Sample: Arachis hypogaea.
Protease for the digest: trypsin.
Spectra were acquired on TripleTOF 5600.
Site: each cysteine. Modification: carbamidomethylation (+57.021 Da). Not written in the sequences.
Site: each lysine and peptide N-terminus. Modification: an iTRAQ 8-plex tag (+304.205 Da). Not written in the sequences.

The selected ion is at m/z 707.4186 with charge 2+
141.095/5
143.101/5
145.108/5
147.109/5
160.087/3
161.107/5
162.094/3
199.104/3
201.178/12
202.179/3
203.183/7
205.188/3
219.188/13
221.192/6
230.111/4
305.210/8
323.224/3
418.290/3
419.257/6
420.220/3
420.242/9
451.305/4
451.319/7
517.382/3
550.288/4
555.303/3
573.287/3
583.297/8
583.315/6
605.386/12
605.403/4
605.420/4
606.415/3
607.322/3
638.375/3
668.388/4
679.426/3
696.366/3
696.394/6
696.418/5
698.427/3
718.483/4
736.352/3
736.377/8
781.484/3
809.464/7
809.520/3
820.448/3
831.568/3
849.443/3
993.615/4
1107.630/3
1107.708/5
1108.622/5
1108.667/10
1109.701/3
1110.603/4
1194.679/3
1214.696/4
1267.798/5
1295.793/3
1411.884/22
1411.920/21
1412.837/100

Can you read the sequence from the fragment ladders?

The precursor ion at m/z 707.4186 carries charge 2+, so its neutral mass is 1412.823 Da.

Reading from the C-terminal end, the y series starts at water plus a proton (19.018):
y1 451.319: +432.301 = K(+304.21)
y3 605.386: +154.067 = perhaps G + P (order unknown)
y4 718.483: +113.097 = L/I
y5 831.568: +113.085 = L/I
MH+ - last y ion: 582.26 = perhaps M + M(+15.99), after taking off the terminal +304.21 (order unknown)

Stepping through the b ions from the N-terminus, beginning from a proton (1.007):
b1 420.242: +419.235 = D with the terminal +304.21
b2 583.297: +163.055 = Y
b3 696.394: +113.097 = L/I
b4 809.464: +113.070 = L/I
The gap from the last b ion to the whole peptide (MH+, less water) is 586.36, which corresponds to an unresolved gap

Together the steps give DYLL(154.067 Da)K, with each open stretch written as its mass. L = Leu or Ile.

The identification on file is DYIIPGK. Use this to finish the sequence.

PG accounts for the 154.067 gap (calc. 154.074).
Peptide mass: 1412.849 Da (calculated).

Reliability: probable
Annotation:
mz,ion
420.242,b1
451.319,y1
555.303,a2
583.297,b2
605.386,y3
668.388,a3
696.394,b3
698.427,prec-H2O²⁺
718.483,y4
781.484,a4
809.464,b4
831.568,y5